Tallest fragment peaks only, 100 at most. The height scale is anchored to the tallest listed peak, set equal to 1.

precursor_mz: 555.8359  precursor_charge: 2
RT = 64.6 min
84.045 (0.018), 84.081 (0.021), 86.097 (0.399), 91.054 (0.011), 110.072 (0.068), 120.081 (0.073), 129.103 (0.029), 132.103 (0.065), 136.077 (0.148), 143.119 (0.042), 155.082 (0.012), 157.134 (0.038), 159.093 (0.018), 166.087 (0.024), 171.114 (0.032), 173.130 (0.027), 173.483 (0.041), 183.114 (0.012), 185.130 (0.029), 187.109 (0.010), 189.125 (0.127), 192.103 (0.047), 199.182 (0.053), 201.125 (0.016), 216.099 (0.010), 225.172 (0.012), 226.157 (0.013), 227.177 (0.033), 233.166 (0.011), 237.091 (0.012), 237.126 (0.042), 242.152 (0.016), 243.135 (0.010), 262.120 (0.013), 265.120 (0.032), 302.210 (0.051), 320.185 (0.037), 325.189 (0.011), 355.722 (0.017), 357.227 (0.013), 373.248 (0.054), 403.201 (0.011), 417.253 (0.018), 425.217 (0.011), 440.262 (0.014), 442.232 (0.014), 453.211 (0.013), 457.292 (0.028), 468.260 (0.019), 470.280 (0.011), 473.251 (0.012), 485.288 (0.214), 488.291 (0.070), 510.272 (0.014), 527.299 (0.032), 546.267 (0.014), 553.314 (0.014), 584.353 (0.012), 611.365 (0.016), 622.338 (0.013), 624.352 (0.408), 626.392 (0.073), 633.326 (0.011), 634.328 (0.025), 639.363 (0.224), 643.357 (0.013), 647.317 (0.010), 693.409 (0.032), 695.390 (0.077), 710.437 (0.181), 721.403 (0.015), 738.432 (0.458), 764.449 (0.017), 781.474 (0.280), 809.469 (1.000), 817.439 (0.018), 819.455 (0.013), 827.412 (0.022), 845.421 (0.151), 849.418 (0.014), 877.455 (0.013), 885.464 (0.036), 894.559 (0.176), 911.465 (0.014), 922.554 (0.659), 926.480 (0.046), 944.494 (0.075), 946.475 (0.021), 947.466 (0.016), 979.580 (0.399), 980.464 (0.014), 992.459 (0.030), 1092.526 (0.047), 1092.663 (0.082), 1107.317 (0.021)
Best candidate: RLSQPGVAIGL, almost certain
Modified residues: none | Elemental formula: C49H87N15O14 | Monoisotopic mass: 1109.6557 Da | Mass error: +1.4 ppm | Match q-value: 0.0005 | Neutral mass: 1109.657 Da
Peak assignments:
mz,ion
132.103,y1
189.125,y2
302.210,y3
373.248,y4
626.392,y7
357.227,b3
485.288,b4
639.363,b6
320.185,b6 2+
738.432,b7
809.469,b8
922.554,b9
979.580,b10
171.114,y2-H2O
468.260,b4-NH3
622.338,b6-NH3
721.403,b7-NH3
457.292,a4
611.365,a6
710.437,a7
781.474,a8
894.559,a9
155.082,int. PG
157.134,int. AI-CO
173.130,int. LS-CO
183.114,int. LS-H2O
185.130,int. AI
201.125,int. LS
216.099,int. SQ
242.152,int. AIG
325.189,int. PGVA
84.045,imm(Q-NH3)
86.097,imm(L/I)
Probably co-isolated: YTSDLHFQV, 2+, precursor 555.27. Ions: b2 265.120, y5 643.357, y7 845.421, y8 946.475, b8 992.459

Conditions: Sample: Homo sapiens. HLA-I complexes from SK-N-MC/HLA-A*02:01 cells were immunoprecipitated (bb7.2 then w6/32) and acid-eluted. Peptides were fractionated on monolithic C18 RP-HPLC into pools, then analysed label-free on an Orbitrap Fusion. No protease digestion was performed before the peptides were measured. The measurements were made on Orbitrap Fusion.